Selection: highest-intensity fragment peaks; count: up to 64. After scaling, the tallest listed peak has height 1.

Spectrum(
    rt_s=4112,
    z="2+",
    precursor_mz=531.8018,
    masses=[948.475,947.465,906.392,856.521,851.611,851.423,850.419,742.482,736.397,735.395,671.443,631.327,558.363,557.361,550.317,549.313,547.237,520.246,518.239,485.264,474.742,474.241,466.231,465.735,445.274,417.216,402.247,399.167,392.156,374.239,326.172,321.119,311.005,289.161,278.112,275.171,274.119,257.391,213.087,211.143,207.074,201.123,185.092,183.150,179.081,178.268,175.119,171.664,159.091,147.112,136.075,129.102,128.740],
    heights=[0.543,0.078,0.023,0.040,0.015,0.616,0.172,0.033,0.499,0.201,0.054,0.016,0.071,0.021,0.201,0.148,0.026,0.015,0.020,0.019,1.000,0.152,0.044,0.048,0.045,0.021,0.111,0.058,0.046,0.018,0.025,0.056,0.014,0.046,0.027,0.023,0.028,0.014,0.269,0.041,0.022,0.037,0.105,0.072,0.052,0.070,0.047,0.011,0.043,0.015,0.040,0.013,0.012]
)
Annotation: 147.112 y1, 275.171 y2, 374.239 y3, 445.274 y4, 558.363 y5, 671.443 y6, 742.482 y7, 856.521 y8, 207.074 b1, 321.119 b2, 392.156 b3, 129.102 y1-H2O, 179.081 a1, 136.075 imm(Y)
Possible identities: {"[Carbamyl]-YNALLAVQK": "tentative"}
Precursor neutral mass: 1061.589 Da

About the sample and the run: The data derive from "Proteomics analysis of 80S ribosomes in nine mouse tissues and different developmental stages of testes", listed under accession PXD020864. Derived from Mus musculus. 80S monosomes isolated; proteins extracted in urea buffer, trypsin digested, desalted on tC18 Sep-Pak; nanoLC (Easy-nLC 1200, PepMap C18 trap and 25 cm analytical column) coupled to Orbitrap Fusion Lumos. Sample conditions: material: brain; time: adult; extract: 80S ribosome (monosome) proteins. Proteolysis was carried out with trypsin. Fragmentation was carried out by HCD, with Orbitrap Fusion Lumos as the instrument.